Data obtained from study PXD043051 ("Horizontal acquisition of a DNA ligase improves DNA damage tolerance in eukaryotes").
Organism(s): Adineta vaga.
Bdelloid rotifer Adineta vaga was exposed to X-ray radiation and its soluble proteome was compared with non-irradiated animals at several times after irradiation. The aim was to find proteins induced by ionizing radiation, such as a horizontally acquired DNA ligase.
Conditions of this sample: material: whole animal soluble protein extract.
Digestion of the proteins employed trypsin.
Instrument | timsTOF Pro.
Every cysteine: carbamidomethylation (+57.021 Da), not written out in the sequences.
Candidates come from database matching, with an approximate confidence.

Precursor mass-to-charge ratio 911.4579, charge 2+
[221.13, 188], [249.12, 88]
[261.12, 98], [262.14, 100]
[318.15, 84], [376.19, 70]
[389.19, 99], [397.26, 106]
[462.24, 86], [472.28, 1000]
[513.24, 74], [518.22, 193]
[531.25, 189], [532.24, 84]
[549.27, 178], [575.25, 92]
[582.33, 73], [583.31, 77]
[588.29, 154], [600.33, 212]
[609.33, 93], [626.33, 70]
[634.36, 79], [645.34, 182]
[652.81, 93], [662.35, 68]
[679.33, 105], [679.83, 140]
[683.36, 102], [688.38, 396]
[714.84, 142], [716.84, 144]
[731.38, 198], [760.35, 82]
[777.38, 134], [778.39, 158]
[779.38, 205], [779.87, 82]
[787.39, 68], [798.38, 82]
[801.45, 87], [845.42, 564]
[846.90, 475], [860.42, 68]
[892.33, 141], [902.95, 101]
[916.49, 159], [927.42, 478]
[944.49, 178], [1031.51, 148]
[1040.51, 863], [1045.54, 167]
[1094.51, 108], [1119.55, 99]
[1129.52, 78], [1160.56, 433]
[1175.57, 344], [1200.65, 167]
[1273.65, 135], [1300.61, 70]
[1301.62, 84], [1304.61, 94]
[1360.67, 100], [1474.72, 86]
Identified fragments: nothing assigned
Top candidate: unassigned
Neutral mass: 1820.901 Da